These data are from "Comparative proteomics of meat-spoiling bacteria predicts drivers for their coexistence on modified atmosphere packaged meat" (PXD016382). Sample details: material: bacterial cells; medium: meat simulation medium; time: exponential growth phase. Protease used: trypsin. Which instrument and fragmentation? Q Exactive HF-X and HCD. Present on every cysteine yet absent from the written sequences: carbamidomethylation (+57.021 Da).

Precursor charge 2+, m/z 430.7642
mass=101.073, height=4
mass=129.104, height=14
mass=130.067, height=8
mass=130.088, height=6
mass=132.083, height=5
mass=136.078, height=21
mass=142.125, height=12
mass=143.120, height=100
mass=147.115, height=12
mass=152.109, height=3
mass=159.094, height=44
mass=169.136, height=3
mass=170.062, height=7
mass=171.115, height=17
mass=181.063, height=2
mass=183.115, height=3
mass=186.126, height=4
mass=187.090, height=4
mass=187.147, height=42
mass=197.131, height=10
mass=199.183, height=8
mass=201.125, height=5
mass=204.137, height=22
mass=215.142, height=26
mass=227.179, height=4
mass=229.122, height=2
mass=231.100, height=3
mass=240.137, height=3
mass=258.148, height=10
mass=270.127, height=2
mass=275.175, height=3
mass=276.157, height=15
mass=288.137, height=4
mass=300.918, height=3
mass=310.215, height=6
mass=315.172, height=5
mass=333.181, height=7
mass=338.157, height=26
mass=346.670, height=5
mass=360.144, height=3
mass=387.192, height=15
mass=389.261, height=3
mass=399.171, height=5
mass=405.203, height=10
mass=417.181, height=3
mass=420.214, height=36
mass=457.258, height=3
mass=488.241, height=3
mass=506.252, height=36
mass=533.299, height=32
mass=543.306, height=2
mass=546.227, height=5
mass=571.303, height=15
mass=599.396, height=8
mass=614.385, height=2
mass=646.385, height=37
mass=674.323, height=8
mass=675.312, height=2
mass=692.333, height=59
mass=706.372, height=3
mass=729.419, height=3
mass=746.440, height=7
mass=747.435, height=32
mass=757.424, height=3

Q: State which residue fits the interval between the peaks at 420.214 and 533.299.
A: The distance between the peaks is 113.085, which fits the residue mass of leucine or isoleucine (L/I), 113.084.

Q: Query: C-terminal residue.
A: That is lysine (K).

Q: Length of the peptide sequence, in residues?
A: It contains 8 residues.

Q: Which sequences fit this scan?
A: ITIISEGK [confident]

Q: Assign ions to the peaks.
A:
129.10  y1-H2O
130.09  y1-NH3
147.12  y1
186.13  y2-H2O
187.15  a2
197.13  b2-H2O
204.14  y2
215.14  b2
258.15  y5-H2O++
310.22  b3-H2O
315.17  y3-H2O
333.18  y3
387.19  int. ISEG
420.21  y4
533.30  y5
646.39  y6
729.42  y7-H2O
747.44  y7

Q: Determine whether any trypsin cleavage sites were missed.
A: Zero missed sites.